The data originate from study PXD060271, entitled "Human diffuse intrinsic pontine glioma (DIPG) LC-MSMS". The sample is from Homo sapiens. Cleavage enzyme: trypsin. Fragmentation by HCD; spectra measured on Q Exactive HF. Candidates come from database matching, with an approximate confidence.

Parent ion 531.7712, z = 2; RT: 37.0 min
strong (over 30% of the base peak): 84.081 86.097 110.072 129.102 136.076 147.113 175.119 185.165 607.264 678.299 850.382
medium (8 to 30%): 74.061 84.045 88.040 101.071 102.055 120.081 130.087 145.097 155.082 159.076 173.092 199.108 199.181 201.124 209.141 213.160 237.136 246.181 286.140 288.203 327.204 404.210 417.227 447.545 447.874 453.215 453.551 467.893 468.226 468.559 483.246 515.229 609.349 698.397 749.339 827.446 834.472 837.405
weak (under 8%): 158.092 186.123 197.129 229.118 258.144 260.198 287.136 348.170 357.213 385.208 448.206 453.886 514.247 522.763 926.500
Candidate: VLTAAGNSC[+71.0371]R, probability 70%
Measured neutral mass: 1061.528 Da
Peak annotations:
- 74.061: imm. T
- 86.097: imm. L/I
- 158.092: y1-NH3
- 175.119: y1
- 185.165: a2
- 213.160: b2
- 357.213: internal LTAA
- 522.763: parent-H2O^2+
- 607.264: y5
- 678.299: y6
- 749.339: y7
- 850.382: y8